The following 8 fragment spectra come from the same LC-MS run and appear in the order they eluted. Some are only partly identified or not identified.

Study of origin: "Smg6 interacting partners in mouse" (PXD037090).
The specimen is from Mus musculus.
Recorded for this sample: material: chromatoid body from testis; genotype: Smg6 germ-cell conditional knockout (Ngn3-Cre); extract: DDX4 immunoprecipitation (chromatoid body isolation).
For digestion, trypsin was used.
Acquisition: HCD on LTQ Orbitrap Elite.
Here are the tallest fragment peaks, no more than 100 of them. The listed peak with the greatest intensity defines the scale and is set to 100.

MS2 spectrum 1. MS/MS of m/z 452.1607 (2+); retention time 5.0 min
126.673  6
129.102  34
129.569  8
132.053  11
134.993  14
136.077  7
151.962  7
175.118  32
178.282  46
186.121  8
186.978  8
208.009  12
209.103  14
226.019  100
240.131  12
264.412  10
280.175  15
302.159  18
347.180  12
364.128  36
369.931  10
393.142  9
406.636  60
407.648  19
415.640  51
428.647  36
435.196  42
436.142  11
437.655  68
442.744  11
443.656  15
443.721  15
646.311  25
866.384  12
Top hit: not identified

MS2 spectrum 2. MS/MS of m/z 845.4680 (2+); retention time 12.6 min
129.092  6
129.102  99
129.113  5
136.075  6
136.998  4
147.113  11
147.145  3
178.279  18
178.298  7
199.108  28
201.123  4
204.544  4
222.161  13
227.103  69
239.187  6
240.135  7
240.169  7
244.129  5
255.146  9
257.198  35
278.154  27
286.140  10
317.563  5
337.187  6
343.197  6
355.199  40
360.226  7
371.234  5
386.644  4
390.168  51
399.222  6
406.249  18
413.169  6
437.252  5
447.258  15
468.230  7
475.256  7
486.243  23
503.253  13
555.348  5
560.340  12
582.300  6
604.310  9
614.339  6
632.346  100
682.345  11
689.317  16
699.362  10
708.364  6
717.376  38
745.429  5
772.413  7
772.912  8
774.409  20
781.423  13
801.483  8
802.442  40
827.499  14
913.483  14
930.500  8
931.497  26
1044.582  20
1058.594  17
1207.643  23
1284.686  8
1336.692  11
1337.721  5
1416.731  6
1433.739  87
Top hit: KKPEYLEGLPEKMK
Chance of being right: 0.99
Precursor mass error: +2.6 ppm
Cleavages seen: 12 of 13
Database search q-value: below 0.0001
Peaks accounted for:
- y1-H2O, 129.102
- Imm-Y, 136.075
- y1, 147.113
- int PE-CO, 199.108
- int PE, 227.103
- b2-H2O, 239.187
- b2-NH3, 240.169
- b2, 257.198
- y2, 278.154
- int KPE-H2O, 337.187
- int KPE, 355.199
- int PEY, 390.168
- y3, 406.249
- int PEKM, 486.243
- int PEYL, 503.253
- y5-H2O, 614.339
- y5, 632.346
- int PEYLEG, 689.317
- y12-H2O++, 708.364
- y12++, 717.376
- y6, 745.429
- b13++, 772.413
- y13-NH3++, 772.912
- y13++, 781.423
- y7, 802.442
- y8-H2O, 913.483
- y8, 931.497
- y9, 1044.582
- b9, 1058.594
- y10, 1207.643
- b11, 1284.686
- y11, 1336.692
- y12-NH3, 1416.731
- y12, 1433.739

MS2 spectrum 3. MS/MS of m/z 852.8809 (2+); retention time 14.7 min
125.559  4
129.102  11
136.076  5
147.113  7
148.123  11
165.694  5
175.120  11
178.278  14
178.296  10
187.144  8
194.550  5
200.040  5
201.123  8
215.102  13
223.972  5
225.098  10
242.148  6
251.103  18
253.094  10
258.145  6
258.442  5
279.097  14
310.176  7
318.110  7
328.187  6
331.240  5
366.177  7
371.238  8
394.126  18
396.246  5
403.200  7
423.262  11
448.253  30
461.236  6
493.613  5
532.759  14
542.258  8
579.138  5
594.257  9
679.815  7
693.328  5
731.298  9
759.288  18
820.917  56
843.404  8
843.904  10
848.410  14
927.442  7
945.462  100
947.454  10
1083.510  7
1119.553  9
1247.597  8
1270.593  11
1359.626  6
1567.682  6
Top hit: no reliable match

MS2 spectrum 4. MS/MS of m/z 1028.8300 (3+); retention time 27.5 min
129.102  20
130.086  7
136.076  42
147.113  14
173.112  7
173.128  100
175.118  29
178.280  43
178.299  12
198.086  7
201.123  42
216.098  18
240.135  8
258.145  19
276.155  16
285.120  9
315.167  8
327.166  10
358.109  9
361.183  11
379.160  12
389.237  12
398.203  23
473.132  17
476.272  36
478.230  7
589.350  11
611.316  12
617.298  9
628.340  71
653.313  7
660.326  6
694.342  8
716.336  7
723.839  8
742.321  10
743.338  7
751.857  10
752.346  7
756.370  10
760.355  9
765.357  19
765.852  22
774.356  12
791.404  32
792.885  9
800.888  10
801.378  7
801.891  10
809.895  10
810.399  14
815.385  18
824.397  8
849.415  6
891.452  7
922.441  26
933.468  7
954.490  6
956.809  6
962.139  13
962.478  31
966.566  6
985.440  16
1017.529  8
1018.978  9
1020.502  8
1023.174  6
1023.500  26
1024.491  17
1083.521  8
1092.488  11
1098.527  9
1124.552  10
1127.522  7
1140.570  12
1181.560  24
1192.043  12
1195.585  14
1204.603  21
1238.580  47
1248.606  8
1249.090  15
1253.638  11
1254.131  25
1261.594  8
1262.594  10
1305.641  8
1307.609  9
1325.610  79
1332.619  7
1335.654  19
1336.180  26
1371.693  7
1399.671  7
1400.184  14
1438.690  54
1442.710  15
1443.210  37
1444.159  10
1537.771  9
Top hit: no peptide assigned

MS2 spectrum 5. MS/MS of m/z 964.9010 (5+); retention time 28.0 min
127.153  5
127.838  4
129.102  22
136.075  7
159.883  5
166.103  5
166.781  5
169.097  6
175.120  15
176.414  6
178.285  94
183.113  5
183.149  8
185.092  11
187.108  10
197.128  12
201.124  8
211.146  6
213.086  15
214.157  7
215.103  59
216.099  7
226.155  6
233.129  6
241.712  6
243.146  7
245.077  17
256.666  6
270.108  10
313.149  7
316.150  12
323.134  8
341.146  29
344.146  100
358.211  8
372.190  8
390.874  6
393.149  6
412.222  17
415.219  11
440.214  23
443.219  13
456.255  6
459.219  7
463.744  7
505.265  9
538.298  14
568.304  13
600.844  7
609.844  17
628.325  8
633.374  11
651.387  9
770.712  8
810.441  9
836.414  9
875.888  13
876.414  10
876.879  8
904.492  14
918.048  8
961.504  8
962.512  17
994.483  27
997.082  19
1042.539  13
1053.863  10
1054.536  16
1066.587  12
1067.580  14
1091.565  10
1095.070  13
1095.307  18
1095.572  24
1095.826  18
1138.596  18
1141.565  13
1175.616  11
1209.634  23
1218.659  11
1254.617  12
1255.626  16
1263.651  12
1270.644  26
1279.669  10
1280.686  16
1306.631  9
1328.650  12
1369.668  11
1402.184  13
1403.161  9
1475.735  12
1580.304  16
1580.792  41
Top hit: none found

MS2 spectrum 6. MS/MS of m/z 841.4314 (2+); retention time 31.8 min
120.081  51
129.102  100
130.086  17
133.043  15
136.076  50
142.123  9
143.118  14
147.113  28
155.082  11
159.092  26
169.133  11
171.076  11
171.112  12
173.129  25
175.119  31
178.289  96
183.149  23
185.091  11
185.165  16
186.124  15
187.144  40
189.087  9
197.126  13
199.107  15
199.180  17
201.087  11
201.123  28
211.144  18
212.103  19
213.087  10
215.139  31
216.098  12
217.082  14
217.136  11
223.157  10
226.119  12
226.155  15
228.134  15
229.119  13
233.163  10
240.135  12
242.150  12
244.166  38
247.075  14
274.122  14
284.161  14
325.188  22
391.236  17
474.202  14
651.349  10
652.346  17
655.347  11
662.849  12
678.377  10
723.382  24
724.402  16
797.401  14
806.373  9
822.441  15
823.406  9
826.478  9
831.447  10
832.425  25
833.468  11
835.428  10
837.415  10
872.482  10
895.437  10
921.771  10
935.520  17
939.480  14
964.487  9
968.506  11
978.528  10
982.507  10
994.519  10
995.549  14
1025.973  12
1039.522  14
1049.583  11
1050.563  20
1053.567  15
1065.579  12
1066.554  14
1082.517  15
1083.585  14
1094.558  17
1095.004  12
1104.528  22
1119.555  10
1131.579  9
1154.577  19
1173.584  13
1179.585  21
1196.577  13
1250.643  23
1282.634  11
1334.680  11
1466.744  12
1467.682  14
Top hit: not identified
Some peaks fit a peptide that may have been co-isolated: ITSEAEDLVANFFPK (2+), giving y1 147.113, b2 215.139, y2 244.166, y3 391.236, y5 652.346, y6 723.382, y9 1050.563, y11 1250.643

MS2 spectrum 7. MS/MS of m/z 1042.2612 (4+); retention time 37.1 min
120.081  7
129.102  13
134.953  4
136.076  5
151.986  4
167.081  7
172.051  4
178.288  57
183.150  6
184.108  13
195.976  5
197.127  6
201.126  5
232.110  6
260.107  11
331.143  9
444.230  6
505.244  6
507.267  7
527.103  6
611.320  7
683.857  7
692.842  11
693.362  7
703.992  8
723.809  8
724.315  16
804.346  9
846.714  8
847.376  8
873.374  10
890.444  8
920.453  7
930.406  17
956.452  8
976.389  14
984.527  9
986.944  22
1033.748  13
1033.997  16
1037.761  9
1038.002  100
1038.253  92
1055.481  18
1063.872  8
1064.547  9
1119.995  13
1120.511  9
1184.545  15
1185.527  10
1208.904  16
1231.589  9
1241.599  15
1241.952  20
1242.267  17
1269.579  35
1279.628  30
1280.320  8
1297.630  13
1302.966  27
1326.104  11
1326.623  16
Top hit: QMALVLDRIC(cam)TTLIGLEEHLNALDRAAGDGDC(cam)GSTHSR
Chance of being right: 0.90
Precursor mass error: +1.3 ppm
Cleavages seen: 13 of 37
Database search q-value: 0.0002
Source protein: Triokinase/FMN cyclase (Tkfc, Q8VC30)
Peaks accounted for:
- a2, 232.110
- b2, 260.107
- b3, 331.143
- b4, 444.230
- b12-NH3++, 693.362
- y20+++, 703.992
- y14++, 723.809
- y7, 804.346
- y24+++, 846.714
- y17++, 873.374
- y18++, 930.406
- y9, 976.389
- y19++, 986.944
- parent-H2O++++, 1037.761
- parent-NH3++++, 1038.002
- parent-NH3++++ iso1, 1038.253
- y20++, 1055.481
- y21++, 1119.995
- y34+++, 1241.599
- y24++, 1269.579
- y36+++, 1302.966
- y25++, 1326.104

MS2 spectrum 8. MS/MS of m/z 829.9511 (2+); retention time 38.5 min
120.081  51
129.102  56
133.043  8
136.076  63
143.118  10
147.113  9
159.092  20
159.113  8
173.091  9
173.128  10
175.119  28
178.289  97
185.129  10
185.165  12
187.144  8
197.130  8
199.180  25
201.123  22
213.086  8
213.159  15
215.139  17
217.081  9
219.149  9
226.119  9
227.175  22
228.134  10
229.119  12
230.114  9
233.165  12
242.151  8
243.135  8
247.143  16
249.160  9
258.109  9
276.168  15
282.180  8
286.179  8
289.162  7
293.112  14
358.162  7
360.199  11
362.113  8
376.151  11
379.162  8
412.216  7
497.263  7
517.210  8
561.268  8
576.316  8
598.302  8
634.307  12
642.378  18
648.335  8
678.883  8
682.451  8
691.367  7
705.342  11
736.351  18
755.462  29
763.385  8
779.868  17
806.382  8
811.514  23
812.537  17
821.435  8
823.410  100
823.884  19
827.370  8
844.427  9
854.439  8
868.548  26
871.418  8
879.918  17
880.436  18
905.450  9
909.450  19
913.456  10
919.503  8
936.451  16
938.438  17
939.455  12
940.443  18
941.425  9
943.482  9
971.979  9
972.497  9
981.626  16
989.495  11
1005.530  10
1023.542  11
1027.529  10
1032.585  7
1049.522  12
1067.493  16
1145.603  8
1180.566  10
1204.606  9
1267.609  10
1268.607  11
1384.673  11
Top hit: no confident match
Some peaks fit a peptide that may have been co-isolated: SVKDLVILLYETALLSSGFSLEDPQTHANR (4+), giving y1 175.119, y2 289.162, y3 360.199, y5 598.302, b6 642.378, b7 755.462, b8 868.548, y8 938.438, y9 1067.493, y10 1180.566, y11 1267.609